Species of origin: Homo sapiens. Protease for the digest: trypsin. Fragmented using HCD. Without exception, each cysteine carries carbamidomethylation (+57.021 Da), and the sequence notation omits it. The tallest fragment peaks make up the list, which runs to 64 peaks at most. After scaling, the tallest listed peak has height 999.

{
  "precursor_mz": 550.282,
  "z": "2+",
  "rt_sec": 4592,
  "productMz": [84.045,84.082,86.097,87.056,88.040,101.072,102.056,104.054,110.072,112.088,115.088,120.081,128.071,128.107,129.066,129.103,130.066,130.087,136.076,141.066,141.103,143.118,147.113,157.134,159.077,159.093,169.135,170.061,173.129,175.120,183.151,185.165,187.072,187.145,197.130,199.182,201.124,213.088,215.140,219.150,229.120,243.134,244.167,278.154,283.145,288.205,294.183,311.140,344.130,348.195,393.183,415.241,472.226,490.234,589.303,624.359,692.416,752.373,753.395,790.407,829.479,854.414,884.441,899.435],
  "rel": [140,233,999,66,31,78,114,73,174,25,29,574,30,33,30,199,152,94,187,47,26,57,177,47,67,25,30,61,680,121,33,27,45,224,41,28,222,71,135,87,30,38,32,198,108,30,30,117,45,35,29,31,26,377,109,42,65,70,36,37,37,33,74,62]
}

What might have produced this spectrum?
SIFYVPDMK
Match probability: 0.90
Competing matches: -

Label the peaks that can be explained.
y1 +K = 147.113, y2 +M = 278.154, y3 +D = 393.183, y4 +P = 490.234, y5 +V = 589.303, y6 +Y = 752.373, y7 +F = 899.435, b2 +SI = 201.124, b3 +F = 348.195, y1-18 = 129.103, y1-17 = 130.087, y4-18 = 472.226, a2 = 173.129, internal VP-28 = 169.135, internal VP = 197.130, internal PD = 213.088, internal FY-28 = 283.145, internal FY = 311.140, internal PDM = 344.130, immonium K-17 = 84.082, immonium L/I = 86.097, immonium D = 88.040, immonium M = 104.054, immonium F = 120.081, immonium Y = 136.076

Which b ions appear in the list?
b2 and b3.

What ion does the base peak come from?
The peak at m/z 86.097 is assigned to immonium L/I, which represents the immonium ion of leucine or isoleucine.

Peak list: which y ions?
y1, y2, y3, y4, y5, y6 and y7.